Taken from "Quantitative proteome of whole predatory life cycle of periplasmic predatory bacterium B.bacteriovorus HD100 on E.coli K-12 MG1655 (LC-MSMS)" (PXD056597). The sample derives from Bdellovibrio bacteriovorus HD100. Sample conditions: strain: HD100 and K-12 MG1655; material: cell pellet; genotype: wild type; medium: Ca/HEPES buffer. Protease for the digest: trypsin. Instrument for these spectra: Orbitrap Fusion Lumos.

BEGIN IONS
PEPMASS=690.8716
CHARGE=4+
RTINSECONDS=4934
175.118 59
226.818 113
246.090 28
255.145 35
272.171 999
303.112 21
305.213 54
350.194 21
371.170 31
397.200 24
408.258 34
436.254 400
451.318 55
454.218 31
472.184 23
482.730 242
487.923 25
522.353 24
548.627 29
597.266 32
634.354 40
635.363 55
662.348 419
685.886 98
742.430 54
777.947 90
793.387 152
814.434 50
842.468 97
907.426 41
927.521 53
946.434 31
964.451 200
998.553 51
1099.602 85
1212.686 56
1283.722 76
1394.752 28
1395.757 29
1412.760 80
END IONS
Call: (+304.21)-MPEMNGLEALTAIK(+304.21)EHDPR
Confidence: 65%
Close rivals: (+304.21)-MPEMNGIEALTAIK(+304.21)EHDPR (confidence 35%)
Observed mass: 2759.457 Da
Peak assignments (top candidate): 175.118 = y1, 272.171 = y2, 635.363 = y8++, 685.886 = y9++, 742.430 = y10++, 777.947 = y11++, 842.468 = y12++, 927.521 = y14++, 436.254 = b1, 662.348 = b3, 793.387 = b4, 907.426 = b5, 964.451 = b6, 255.145 = y2-NH3, 946.434 = b6-H2O, 408.258 = a1, 634.354 = a3, 246.090 = internal MN, 303.112 = internal MNG, 472.184 = internal PEMN, 814.434 = internal K(+304.21)EHD, 305.213 = cleaved tag